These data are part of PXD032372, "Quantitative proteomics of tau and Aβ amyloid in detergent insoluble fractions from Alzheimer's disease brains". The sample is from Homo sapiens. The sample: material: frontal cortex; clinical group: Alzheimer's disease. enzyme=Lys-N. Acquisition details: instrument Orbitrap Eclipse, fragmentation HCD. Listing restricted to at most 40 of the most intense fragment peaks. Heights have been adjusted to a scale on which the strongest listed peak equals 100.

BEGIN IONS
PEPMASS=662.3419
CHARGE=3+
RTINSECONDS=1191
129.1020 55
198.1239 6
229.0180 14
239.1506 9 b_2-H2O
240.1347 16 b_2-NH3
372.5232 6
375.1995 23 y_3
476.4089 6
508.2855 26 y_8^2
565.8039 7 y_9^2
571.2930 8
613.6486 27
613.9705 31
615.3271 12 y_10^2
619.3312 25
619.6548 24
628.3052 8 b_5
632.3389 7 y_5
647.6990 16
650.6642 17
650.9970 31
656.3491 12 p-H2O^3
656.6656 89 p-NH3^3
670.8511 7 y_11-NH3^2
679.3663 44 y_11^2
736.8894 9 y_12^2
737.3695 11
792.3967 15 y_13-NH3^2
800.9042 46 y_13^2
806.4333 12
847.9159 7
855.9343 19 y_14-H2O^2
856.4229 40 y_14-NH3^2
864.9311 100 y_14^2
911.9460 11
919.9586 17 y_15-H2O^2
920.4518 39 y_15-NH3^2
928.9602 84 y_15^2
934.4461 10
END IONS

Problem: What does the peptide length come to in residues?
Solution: A total of 16 residues.

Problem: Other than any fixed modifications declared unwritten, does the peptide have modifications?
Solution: None.

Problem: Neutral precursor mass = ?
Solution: That works out to 1984.004 Da: (m/z − 1.00728) × 3.

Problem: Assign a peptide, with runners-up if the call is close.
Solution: KQQQDQVDRNIKEARE - confident, 99%